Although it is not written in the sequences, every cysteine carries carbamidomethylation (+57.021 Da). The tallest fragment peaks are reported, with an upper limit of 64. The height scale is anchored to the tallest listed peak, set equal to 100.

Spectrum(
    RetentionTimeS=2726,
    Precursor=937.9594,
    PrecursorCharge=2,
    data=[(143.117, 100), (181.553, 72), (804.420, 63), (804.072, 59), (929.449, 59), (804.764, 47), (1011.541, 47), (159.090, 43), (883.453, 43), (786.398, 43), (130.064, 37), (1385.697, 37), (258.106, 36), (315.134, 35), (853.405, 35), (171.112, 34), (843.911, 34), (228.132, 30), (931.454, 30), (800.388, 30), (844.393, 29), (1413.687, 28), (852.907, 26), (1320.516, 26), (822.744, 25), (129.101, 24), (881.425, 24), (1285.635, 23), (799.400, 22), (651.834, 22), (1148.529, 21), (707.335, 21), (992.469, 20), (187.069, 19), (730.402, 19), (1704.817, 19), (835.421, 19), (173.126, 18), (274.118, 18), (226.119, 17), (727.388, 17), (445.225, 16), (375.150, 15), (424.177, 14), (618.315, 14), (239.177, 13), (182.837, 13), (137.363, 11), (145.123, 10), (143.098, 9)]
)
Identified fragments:
a2 143.117
W immonium 159.090
b2 171.112
b3 228.132
b13^2+ 800.388
b14^2+ 843.911
y14-NH3^2+ 844.393
y14^2+ 852.907
y14^2+ iso1 853.405
b8 883.453
precursor-NH3^2+ 929.449
y8 992.469
b9 1011.541
b11 1285.635
a12 1385.697
b12 1413.687
y14 1704.817
Best match: AVGEQELRKCNQWSGL
ID confidence: very strong, 99%
PTMs: only the fixed ones; Elemental formula: C79H127N25O26S; Monoisotopic mass: 1873.9105 Da; Mass error: -3.3 ppm; Explained intensity: 43%; Backbone bonds with an ion: 8 of 15; Protein: Lactotransferrin (LTF, P02788); Taxon: Homo sapiens; Residues whose order the peaks leave open: A1-V2, E4-R8, C10-N11, G15-L16

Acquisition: This sample is of Homo sapiens origin. Endogenous (native) tear fluid peptides were profiled to characterise circulating O-glycopeptides and how O-glycan proximity affects proteolytic cleavage. Tear fluid from two individual donors and one pooled sample was analysed label-free without enzymatic digestion. Conditions of this sample: material: tear fluid; extract: endogenous peptides (10 kDa filtrate). The analysis was done without digesting the sample with a protease. How were the spectra acquired? On Orbitrap Eclipse, using HCD.